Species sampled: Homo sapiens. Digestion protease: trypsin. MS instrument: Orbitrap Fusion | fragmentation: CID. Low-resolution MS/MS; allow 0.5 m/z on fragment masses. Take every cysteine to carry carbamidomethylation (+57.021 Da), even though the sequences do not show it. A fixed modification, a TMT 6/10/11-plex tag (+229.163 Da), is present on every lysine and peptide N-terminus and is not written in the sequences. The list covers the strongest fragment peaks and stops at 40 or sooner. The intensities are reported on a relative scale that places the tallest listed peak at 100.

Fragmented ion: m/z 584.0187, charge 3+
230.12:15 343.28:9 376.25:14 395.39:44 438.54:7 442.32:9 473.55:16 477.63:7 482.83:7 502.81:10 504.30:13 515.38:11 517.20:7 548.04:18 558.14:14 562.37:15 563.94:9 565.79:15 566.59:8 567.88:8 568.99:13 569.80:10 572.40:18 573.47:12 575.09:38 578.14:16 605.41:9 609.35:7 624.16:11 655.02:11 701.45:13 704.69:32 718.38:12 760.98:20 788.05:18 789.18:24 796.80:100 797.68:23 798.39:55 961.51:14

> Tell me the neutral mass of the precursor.
Computed: 1749.034 Da. Method: (m/z − 1.00728) × 3.

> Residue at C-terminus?
It is arginine (R).

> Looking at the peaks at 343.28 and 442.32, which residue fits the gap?
Observed 99.04, residue mass 99.07, matched to valine (V).

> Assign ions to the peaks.
395.39 (y4++); 704.69 (y9++); 578.14 (parent-H2O+++); 961.51 (b6); 718.38 (y3 or b4); 655.02 (y8++); 515.38 (y2-NH3); 343.28 (b1); 605.41 (b3); 442.32 (b2)

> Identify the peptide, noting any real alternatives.
LVYLNEAWKR
Certainty: 0.99

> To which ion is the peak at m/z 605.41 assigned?
m/z 605.41 represents b3, namely the first 3 residues (LVY), charge 1+.

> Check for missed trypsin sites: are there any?
Cleavage was missed after K9, for a total of 1.